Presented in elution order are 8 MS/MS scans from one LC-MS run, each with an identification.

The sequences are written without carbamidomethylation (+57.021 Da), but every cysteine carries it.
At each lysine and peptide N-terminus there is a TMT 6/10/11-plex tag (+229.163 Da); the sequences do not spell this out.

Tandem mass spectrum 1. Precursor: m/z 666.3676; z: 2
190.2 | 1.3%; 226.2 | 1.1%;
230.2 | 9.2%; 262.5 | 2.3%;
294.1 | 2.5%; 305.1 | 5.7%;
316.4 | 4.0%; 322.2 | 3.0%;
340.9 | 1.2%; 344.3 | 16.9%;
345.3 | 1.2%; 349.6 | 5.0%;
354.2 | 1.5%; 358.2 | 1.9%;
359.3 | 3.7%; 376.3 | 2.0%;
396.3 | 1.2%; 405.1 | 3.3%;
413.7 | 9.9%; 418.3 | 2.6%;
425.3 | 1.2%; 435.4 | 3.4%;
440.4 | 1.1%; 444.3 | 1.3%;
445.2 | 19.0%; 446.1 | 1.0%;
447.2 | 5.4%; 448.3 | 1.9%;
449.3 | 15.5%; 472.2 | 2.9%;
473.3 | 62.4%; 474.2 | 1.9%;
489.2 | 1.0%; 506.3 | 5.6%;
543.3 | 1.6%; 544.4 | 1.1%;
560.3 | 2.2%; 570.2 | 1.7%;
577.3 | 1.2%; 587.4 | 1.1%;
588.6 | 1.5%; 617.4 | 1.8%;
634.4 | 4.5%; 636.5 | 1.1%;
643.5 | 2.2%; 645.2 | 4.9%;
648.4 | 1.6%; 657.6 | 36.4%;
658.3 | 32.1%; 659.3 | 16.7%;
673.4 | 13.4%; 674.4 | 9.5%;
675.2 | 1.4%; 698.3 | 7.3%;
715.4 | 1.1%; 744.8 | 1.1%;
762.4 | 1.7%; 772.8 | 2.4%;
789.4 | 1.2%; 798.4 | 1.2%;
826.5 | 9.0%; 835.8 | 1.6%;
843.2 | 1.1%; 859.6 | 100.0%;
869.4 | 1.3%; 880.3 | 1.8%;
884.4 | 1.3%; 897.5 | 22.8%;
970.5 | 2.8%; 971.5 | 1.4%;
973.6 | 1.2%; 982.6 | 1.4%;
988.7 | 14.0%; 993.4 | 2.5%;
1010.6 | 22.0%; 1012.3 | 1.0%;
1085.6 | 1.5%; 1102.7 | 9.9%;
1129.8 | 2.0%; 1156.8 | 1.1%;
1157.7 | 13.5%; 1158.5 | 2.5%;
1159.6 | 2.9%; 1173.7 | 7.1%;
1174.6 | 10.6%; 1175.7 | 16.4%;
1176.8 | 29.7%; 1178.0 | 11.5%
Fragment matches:
305.1  y2-NH3
316.4  a1
322.2  y2
344.3  b1
418.3  y3-NH3
435.4  y3
445.2  a2
473.3  b2
474.2  b2 13C
506.3  y4
634.4  y5
657.6  parent-H2O^2
658.3  parent-NH3^2
698.3  b4
826.5  b5
859.6  y7
897.5  b6
970.5  y8-H2O
971.5  y8-H2O 13C
988.7  y8
1010.6  b7
1157.7  b8
1158.5  b8 13C
Best candidate: NEPQQAIFR, 0.99
Elemental formula: C56[13C]4H95N16[15N]O17
Protein: Flavo-diiron protein FprA1 (PAPYR_9608, A0ABQ8UF57)
Location: 1283-1291
Neutral mass: 1330.721 Da
Order not shown by the fragments: P3-Q4

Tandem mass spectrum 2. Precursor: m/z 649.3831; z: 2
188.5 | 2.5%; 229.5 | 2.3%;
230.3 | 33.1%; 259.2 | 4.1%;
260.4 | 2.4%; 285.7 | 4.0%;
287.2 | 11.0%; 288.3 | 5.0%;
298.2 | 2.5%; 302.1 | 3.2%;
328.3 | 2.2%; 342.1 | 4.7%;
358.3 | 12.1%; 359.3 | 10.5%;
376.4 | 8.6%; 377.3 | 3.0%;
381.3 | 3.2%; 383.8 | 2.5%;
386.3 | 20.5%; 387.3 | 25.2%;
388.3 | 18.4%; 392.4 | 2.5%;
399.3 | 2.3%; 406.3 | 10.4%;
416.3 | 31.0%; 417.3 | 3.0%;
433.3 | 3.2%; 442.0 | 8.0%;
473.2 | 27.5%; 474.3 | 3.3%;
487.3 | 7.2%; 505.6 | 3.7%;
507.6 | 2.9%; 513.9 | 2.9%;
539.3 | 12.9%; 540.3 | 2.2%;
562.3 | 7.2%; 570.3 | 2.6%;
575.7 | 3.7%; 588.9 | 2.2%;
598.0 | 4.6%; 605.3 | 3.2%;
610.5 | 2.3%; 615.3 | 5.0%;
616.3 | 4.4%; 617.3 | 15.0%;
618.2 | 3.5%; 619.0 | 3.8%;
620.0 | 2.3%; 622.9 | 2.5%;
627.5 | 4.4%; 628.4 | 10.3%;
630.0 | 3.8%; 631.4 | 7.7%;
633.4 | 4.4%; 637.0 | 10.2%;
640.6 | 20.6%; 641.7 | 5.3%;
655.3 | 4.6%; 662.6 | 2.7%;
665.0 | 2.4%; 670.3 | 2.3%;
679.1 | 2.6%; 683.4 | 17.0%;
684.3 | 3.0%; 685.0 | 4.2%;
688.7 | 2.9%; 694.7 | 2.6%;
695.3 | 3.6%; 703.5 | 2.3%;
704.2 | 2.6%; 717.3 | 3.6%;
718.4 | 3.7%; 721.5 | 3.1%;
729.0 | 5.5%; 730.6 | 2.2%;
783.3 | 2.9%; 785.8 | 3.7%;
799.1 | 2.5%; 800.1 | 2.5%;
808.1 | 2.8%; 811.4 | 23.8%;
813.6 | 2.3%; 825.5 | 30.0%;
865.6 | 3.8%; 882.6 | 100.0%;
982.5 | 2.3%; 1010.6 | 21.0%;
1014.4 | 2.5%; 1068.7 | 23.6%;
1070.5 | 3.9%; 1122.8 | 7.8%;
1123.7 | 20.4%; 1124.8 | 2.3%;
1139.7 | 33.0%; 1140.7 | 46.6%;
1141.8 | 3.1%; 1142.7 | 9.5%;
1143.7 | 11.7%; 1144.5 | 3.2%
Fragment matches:
416.3  y3 or b1
473.2  b2
474.3  b2 13C
487.3  y4
570.3  b3
615.3  y5
640.6  parent-H2O^2
683.4  b4
684.3  b4 13C
811.4  b5
825.5  y7
882.6  y8
1010.6  b7
1123.7  b8
1124.8  b8 13C
Best candidate: WGPIQAQLR, 0.99
Elemental formula: C57[13C]4H97N16[15N]O14
Protein: Cation channel family protein (PAPYR_841, A0ABQ8UZM6)
Location: 2230-2238
Neutral mass: 1296.752 Da
Order not shown by the fragments: A6-Q7

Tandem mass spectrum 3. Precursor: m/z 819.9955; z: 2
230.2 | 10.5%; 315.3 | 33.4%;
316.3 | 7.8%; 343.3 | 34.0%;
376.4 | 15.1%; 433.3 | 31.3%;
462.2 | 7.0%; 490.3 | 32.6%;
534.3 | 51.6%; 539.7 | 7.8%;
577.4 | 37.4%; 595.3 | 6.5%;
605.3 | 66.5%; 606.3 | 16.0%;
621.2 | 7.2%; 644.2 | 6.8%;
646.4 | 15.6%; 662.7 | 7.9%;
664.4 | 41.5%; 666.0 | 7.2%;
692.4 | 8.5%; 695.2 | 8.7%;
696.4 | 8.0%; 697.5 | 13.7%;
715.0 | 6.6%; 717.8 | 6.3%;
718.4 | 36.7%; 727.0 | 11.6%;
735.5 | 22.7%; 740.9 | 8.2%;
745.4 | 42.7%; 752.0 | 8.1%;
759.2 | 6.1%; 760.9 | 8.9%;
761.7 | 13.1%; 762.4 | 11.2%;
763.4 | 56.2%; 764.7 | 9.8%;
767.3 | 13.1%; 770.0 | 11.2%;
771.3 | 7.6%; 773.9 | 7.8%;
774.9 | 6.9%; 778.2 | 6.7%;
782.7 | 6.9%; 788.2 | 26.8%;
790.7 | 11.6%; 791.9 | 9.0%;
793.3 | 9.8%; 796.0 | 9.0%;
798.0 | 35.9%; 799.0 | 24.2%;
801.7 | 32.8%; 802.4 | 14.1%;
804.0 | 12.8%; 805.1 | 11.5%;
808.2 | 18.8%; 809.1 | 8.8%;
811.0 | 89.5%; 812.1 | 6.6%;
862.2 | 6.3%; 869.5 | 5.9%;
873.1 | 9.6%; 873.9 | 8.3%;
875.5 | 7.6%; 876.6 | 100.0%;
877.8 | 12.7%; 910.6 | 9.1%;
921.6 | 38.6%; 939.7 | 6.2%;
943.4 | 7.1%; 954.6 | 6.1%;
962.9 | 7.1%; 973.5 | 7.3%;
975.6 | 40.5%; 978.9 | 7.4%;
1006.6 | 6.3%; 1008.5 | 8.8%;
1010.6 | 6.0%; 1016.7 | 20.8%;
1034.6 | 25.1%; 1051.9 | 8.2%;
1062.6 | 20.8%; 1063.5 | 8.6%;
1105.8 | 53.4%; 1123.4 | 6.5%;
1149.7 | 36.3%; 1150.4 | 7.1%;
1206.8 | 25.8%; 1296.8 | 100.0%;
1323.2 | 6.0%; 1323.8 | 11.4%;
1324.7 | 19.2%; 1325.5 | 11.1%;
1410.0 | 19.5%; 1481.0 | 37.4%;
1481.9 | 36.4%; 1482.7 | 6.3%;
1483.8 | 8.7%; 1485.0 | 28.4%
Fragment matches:
315.3  a1
343.3  b1
376.4  y1
433.3  y2
462.2  a2
490.3  b2
534.3  y3
577.4  b3
605.3  y4
606.3  y4 13C
646.4  b4-H2O
664.4  b4
718.4  y5
735.5  a5
745.4  b5-H2O
763.4  b5
802.4  b6-H2O or y6-NH3
811.0  parent-H2O^2
876.6  y7
921.6  b7
975.6  y8
1006.6  a8
1016.7  b8-H2O
1034.6  b8
1062.6  y9
1063.5  y9 13C
1105.8  b9
1149.7  y10
1206.8  b10
1296.8  y11
Best candidate: IFSSVGTLATGK, 0.99
Elemental formula: C69[13C]8H129N15[15N]2O21
Protein: Uncharacterized protein (PAPYR_5406, A0ABQ8UI14)
Location: 275-286
Neutral mass: 1637.976 Da
Order not shown by the fragments: G6-T7

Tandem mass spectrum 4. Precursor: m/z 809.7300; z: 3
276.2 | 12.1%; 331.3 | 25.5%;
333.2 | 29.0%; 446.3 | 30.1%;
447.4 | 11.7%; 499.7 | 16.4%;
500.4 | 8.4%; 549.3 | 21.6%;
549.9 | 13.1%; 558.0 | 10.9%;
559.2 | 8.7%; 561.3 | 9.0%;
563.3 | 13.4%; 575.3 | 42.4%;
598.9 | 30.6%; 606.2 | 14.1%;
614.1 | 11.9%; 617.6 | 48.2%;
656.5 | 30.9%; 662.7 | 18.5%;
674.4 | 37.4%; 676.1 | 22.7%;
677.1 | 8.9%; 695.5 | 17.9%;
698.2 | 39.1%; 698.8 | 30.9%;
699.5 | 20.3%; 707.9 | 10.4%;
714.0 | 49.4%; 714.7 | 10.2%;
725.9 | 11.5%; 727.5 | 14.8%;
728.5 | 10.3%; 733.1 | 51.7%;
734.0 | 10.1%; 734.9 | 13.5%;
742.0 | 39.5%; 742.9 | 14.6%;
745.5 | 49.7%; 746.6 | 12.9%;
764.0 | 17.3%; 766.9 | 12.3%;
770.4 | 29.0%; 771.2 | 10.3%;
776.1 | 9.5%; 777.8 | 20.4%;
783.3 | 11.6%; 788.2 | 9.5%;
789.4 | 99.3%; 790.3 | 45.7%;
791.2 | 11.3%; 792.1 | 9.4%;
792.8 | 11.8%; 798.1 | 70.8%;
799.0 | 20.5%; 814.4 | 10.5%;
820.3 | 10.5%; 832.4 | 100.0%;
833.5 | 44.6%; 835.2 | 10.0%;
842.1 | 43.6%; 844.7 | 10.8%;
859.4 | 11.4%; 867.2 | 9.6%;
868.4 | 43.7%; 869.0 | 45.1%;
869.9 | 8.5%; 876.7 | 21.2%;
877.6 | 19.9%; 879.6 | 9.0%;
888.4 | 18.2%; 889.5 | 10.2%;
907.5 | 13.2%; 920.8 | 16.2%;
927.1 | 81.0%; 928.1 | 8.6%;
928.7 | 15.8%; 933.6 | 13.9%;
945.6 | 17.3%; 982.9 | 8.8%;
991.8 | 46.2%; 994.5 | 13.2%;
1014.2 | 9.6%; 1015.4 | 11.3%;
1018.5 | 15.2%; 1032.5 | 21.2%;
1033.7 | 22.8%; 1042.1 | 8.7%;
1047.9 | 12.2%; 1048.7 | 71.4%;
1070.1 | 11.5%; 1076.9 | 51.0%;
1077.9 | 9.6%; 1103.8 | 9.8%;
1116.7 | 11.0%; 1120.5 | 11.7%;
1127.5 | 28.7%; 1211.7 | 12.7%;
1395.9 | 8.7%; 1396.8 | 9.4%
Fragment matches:
276.2  y2
331.3  b1
333.2  y3
446.3  y4
447.4  y4 13C
575.3  y5
674.4  y6
698.2  b11^2
727.5  y7-H2O
733.1  b12-H2O^2
742.0  b12^2
745.5  y7
746.6  y7 13C
789.4  b13-H2O^2
832.4  y8
833.5  y8 13C
842.1  b14^2
868.4  b15-H2O^2
907.5  b6
927.1  b16^2
945.6  y9
991.8  b17^2
994.5  b7
1032.5  y10
1076.9  b19^2
Best candidate: TPMGCMSGCLASLSAVELGTR, 0.99
Elemental formula: C96[13C]4H172N27[15N]O33S4
Protein: acetyl-CoA C-acetyltransferase (PAPYR_10367, A0ABQ8U685)
Location: 14-34
Neutral mass: 2426.168 Da
Order not shown by the fragments: P2-M6, G8-A11, T20-R21

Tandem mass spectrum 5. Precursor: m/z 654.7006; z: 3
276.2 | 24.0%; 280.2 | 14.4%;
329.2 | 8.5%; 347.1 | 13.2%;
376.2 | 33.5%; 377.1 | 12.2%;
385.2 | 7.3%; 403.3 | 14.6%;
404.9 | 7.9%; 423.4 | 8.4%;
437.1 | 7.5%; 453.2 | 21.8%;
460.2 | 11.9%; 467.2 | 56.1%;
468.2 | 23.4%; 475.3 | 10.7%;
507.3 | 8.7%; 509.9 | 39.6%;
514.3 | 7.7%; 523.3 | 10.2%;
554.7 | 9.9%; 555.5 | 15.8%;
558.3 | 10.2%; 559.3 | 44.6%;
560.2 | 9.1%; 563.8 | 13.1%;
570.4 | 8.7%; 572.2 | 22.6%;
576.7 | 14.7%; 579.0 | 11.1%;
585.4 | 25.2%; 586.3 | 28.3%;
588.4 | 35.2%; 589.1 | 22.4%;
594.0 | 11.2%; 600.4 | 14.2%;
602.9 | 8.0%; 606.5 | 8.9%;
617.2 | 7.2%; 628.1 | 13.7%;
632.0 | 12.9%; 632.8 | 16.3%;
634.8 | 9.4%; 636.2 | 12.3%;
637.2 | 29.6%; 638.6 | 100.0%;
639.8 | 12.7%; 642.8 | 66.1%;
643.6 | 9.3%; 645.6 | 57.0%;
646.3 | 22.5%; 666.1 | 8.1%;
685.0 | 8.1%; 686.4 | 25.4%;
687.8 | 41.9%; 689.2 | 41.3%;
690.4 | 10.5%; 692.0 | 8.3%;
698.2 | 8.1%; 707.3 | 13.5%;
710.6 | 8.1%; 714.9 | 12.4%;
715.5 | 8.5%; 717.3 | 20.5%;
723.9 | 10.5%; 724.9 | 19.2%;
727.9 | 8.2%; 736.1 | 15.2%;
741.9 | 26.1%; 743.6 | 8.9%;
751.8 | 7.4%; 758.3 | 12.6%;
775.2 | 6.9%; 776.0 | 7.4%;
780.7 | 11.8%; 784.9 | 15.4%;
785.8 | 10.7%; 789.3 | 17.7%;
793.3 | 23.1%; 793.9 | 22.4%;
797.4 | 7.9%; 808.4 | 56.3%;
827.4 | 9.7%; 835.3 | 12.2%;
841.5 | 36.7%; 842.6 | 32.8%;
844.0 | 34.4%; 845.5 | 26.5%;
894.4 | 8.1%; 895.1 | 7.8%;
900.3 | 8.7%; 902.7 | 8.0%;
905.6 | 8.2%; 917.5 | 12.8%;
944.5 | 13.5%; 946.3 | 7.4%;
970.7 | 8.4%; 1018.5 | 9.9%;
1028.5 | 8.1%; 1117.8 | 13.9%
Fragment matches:
276.2  y2
347.1  y3
423.4  y7^2
460.2  y4
509.9  b7^2
559.3  b3 or b8^2
588.4  y5
602.9  y10^2
687.8  b10^2
717.3  y6
751.8  b11^2
758.3  b5
808.4  b12^2
844.0  b13^2
845.5  y7
905.6  b6
944.5  y8
1018.5  b7
1117.8  b8
Best candidate: TDIAQFLVQEQLATR, 0.90
Elemental formula: C84[13C]4H145N22[15N]O27
Protein: Translation initiation factor SUI1 family protein (PAPYR_11317, A0ABQ8U6V9)
Location: 124-138
Neutral mass: 1961.080 Da
Order not shown by the fragments: T1-Q5, T14-R15

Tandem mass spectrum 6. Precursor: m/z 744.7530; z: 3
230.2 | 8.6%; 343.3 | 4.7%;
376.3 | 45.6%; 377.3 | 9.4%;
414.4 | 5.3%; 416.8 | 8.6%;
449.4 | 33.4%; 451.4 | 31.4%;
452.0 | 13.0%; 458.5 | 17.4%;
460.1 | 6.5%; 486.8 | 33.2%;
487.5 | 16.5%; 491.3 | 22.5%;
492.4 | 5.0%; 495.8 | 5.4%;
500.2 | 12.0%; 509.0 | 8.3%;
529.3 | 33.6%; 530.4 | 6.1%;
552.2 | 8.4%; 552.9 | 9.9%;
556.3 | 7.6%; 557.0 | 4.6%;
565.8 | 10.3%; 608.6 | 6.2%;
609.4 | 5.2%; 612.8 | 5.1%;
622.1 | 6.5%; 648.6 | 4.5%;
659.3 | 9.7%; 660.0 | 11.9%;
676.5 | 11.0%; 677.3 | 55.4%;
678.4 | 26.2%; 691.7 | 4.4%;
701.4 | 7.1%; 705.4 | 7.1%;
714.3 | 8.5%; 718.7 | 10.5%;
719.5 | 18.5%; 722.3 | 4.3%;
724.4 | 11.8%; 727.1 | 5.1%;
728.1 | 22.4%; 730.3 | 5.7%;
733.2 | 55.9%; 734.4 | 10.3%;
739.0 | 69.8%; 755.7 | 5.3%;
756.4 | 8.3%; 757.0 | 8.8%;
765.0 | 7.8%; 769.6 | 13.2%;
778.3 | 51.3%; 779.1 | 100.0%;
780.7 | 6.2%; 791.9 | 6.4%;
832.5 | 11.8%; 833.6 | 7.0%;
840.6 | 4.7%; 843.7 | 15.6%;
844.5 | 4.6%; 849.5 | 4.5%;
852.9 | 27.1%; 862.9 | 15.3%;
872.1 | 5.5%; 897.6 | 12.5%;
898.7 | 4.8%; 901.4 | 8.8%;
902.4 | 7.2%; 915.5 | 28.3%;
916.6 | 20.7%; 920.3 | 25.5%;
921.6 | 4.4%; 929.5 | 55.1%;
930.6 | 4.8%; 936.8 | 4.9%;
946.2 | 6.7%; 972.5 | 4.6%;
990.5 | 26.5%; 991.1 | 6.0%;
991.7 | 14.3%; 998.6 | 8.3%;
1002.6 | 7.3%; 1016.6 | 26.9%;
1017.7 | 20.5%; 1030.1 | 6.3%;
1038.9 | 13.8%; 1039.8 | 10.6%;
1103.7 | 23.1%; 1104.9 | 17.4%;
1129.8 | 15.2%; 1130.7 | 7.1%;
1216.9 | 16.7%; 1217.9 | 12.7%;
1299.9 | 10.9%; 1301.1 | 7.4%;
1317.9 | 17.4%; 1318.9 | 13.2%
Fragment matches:
343.3  b1
376.3  y1
377.3  y1 13C
414.4  b2
458.5  y5^2
486.8  b8-H2O^2
491.3  y2
492.4  y2 13C
495.8  b8^2
509.0  y6^2
529.3  b3
530.4  b3 13C
552.2  b9^2
622.1  y8^2
676.5  b4
677.3  y3
678.4  y3 13C
728.1  b12^2
733.2  b5
739.0  parent-H2O^3
769.6  b13-H2O^2
778.3  y4
779.1  y12^2
832.5  b6
833.6  b6 13C
852.9  y13^2
915.5  y5
916.6  y5 13C
929.5  b15^2
972.5  b8-H2O
990.5  b8
998.6  y6-H2O
1016.6  y6
1017.7  y6 13C
1103.7  b9
1104.9  b9 13C
1129.8  y7
1130.7  y7 13C
1216.9  b10
1217.9  b10 13C
1317.9  b11
1318.9  b11 13C
Best candidate: IADFGVSAILTHTWDK, 0.99
Elemental formula: C98[13C]8H164N22[15N]2O28
Protein: non-specific serine/threonine protein kinase (PAPYR_1195, A0ABQ8UVB0)
Location: 154-169
Neutral mass: 2231.237 Da
Order not shown by the fragments: S7-A8

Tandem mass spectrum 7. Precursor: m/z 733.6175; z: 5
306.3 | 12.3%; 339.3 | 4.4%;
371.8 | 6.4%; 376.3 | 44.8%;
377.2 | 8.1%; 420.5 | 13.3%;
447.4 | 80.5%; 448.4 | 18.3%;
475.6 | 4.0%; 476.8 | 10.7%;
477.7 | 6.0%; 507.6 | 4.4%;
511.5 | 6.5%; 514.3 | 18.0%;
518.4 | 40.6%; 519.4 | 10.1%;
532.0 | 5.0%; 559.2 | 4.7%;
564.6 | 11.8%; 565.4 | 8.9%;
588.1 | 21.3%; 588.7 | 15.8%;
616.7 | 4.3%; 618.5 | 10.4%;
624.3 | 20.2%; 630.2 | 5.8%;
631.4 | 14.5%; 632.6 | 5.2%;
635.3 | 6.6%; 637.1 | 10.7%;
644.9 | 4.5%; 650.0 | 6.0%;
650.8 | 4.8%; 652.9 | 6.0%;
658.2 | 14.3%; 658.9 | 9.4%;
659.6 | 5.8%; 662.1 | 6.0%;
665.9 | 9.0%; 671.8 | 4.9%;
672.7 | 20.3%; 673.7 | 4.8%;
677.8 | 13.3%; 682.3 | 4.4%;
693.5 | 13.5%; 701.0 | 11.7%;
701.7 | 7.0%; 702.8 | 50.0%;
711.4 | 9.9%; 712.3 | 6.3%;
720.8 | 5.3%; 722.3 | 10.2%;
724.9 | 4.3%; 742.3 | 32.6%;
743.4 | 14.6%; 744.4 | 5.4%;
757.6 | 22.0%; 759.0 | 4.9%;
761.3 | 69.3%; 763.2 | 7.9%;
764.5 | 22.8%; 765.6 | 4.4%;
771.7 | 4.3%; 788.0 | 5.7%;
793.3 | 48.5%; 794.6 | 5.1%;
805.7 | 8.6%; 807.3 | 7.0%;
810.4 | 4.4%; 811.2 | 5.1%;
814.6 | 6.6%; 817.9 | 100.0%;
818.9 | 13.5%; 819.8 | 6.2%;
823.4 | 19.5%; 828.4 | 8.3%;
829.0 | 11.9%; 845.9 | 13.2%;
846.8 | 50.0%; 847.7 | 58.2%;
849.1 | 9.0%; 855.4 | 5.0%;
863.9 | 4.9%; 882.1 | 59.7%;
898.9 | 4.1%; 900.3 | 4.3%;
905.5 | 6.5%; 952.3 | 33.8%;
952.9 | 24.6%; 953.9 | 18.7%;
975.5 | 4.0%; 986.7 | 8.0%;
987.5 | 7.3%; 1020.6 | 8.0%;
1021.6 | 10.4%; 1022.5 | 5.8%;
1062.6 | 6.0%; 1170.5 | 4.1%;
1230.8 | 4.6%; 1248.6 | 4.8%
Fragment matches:
376.3  y1
377.2  y1 13C
447.4  y2
448.4  y2 13C
514.3  b4
518.4  y3
519.4  y3 13C
631.4  y4
702.8  y5
742.3  b6
743.4  b6 13C
952.3  y18^2
986.7  b19^2
1021.6  a9
Best candidate: AAAAPMPLPDASVVLGAPIPAGPAPTAEQAAIAAK, 0.90
Elemental formula: C160[13C]8H277N39[15N]2O47S
Protein: ER lumen protein-retaining receptor (PAPYR_10875, A0ABQ8U4Z8)
Location: 410-444
Neutral mass: 3663.051 Da
Order not shown by the fragments: A1-A4, P5-M6, P7-A17, P18-I19, P20-A30

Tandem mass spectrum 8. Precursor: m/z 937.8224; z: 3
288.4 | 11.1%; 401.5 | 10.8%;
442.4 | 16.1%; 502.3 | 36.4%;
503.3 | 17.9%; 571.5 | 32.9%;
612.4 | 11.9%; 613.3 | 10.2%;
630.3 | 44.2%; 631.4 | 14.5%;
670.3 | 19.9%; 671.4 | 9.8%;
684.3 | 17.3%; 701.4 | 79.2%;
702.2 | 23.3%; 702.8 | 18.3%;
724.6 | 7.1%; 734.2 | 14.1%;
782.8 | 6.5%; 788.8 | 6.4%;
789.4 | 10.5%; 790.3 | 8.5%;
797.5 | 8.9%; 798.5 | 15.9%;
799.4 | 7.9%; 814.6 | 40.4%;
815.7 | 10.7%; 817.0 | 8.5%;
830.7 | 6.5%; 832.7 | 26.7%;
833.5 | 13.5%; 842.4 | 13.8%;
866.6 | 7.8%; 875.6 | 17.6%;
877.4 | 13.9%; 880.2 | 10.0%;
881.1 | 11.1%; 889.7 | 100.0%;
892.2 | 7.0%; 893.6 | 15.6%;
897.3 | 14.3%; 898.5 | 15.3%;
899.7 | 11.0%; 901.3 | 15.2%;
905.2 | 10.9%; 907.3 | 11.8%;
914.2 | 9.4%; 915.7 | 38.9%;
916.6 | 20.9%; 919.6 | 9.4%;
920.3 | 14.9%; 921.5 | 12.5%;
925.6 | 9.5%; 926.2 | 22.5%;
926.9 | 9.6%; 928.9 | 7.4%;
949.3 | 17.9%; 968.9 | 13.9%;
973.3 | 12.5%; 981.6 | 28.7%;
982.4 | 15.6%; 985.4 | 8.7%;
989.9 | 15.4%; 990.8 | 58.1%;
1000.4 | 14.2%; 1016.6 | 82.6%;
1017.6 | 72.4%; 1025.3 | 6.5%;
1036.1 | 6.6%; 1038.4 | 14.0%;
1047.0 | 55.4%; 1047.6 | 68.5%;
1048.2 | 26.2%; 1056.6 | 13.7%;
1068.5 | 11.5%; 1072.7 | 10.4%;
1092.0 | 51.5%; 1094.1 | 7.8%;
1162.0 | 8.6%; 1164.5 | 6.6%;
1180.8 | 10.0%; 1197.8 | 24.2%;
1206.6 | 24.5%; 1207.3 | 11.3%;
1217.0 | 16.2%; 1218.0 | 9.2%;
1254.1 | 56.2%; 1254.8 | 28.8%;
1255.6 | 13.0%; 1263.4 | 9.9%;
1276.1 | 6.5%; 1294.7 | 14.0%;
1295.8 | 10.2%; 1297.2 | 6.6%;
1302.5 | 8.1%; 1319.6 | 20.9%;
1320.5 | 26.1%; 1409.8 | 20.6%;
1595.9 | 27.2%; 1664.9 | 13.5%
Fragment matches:
288.4  y2
401.5  y3
442.4  b2
502.3  y4
571.5  b3
612.4  y5-H2O
630.3  y5
631.4  y5 13C
670.3  b4
671.4  b4 13C
701.4  y6
734.2  b12^2
797.5  y7-NH3 or b6-NH3
798.5  b13^2
814.6  y7
815.7  y7 13C
889.7  b15-H2O^2 or y16-H2O^2
915.7  y8
916.6  y8 13C
949.3  b16^2
990.8  b17-H2O^2 or y18-H2O^2
1016.6  y9 or b8
1047.0  b18-H2O^2
1092.0  b19^2
1217.0  y11
1218.0  y11 13C
1294.7  b10
1295.8  b10 13C
1319.6  b23^2
1409.8  b11
1595.9  b13
1664.9  b14-H2O
Best candidate: LVEVGSSDYDDGESITTLAQTLLR, 0.99
Elemental formula: C118[13C]4H200N29[15N]O45
Protein: Importin subunit alpha (PAPYR_511, A0ABQ8UTT1)
Location: 415-438
Neutral mass: 2810.445 Da
Order not shown by the fragments: L1-V2, G5-D10, S14-T16

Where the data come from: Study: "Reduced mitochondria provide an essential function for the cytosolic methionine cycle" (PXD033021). Sample organism: Paratrimastix pyriformis. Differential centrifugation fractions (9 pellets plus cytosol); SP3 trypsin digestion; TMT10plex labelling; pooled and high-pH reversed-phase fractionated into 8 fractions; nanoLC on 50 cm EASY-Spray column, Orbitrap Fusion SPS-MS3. Conditions of this sample: material: cells; tmt channels: differential centrifugation subcellular fractions (LOPIT). Proteolytic enzyme: trypsin. The instrument was Orbitrap Fusion, and the fragmentation method was CID. Expect fragment mass errors of up to 0.5 m/z.